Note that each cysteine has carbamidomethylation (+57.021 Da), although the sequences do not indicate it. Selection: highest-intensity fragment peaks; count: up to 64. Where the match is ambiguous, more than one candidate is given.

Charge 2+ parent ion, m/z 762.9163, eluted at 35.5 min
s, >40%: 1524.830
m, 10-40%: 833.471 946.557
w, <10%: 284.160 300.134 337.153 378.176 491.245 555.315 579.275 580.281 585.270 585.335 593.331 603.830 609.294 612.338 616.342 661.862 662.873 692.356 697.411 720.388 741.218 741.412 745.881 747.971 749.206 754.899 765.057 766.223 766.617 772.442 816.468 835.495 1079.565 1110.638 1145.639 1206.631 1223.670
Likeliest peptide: TTVNYILKTENTK
Conf.: near certain
Modifications: none
Molecular formula: C67H113N17O23
Theoretical neutral mass: 1523.8195 Da
Cleavages seen: 7 of 12
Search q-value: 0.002
From protein: Transporter (SAMN05444388_102590, A0A1M5JLB0)
Location: 207-219
Precursor neutral mass: 1523.818 Da
Peptide ends: one end was not made by the enzyme
Peak assignments:
* 1524.830 = p
* 946.557 = y8
* 833.471 = y7
* 720.388 = y6
* 1206.631 = y10-NH3
* 692.356 = b6
* 284.160 = b3-H2O
* 612.338 = y10^2
* 491.245 = y4
* 555.315 = y9^2
* 661.862 = y11^2
* 579.275 = b5
* 603.830 = y10-NH3^2
* 1223.670 = y10
* 1145.639 = b10-H2O

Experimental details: The biological material was derived from Flavobacterium johnsoniae. Experimental condition: medium: CYE medium. Cleavage enzyme: trypsin. Spectrometer: timsTOF Pro.